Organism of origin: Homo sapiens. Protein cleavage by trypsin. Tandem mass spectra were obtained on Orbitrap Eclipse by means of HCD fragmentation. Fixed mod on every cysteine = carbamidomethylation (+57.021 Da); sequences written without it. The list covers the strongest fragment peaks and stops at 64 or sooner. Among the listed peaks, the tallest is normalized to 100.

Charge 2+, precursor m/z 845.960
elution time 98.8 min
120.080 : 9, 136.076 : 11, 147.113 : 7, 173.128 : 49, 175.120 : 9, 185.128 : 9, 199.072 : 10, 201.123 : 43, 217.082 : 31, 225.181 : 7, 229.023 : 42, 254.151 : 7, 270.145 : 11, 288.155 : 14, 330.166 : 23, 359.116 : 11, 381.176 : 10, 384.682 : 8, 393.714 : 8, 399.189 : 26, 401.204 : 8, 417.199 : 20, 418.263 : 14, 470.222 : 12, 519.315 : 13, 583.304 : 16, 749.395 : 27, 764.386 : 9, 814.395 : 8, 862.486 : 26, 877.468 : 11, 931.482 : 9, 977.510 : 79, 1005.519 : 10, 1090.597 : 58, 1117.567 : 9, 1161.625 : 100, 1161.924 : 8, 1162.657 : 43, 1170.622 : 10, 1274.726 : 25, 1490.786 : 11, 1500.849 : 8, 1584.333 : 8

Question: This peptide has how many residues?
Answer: A total of 16 residues.

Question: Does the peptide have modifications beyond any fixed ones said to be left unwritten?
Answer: Negative.

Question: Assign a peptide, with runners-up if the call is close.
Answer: SLSEIAIDLTETGTLK
Probability correct: 0.99

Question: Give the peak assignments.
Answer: 147.11 y1; 173.13 a2; 185.13 internal IA; 199.07 internal SE-H2O; 201.12 b2; 217.08 internal SE; 270.15 b3-H2O; 288.16 b3; 330.17 internal LSE; 399.19 b4-H2O; 401.20 internal SEIA; 417.20 b4; 418.26 y4; 519.32 y5; 583.30 b6-H2O; 749.40 y7; 862.49 y8; 977.51 y9; 1090.60 y10; 1161.63 y11; 1274.73 y12; 1490.79 y14

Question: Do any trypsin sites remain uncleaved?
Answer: There are none.

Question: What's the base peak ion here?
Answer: For m/z 1161.625, the assignment is y11: the last 11 residues (AIDLTETGTLK), charge 1+.

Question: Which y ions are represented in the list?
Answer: y1, y4, y5, y7, y8, y9, y10, y11, y12 and y14.

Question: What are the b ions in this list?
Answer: b2, b3 and b4.